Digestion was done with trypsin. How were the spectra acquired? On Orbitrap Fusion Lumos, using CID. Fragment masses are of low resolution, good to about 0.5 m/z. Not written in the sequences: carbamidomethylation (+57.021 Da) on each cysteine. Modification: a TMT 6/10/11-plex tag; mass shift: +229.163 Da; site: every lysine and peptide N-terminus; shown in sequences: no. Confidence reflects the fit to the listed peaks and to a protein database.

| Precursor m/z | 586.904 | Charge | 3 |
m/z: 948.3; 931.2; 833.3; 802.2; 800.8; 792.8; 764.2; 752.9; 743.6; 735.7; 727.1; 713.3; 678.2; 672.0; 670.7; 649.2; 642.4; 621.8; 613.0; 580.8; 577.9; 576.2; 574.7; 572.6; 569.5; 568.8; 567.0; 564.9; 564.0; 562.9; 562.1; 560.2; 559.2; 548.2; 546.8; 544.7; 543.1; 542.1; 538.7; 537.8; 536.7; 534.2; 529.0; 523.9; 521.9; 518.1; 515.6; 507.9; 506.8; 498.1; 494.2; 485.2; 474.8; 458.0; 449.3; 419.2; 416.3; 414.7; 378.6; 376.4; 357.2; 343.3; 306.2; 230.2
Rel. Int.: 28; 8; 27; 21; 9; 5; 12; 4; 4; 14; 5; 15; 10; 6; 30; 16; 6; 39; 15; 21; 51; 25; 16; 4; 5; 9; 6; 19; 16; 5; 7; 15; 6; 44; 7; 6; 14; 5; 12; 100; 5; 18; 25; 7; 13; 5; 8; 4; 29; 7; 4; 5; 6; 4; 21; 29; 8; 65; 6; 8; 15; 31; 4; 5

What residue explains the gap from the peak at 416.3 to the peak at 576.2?
Peak-to-peak difference 159.9; matches cysteine (C) with carbamidomethylation, residue mass 160.0.

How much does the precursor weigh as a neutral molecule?
1757.690 Da, calculated as (m/z − 1.00728) × 3.

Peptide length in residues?
12 residues in total.

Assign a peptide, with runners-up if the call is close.
  VSCHDS(ph)DDDIMR (high, 99%)

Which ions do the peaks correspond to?
306.2 y2, 357.2 b4^2, 414.7 b5^2, 416.3 b2, 419.2 y3, 449.3 b6-98^2, 474.8 y8-98^2, 498.1 b6^2, 506.8 b7-98^2, 534.2 y4, 543.1 y9-98^2, 548.2 a3, 576.2 b3, 580.8 parent-18^3, 621.8 b9-98^2, 649.2 y5, 670.7 b9^2, 678.2 b10-98^2, 713.3 b4, 743.6 b11-98^2, 764.2 y6, 792.8 b11^2, 833.3 y7-98, 931.2 y7

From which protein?
Nucleolar protein 8 (NOL8, Q76FK4), residues 360 to 371.

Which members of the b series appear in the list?
b2, b3, b4, b5, b6, b9 and b11.

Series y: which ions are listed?
y2, y3, y4, y5, y6 and y7.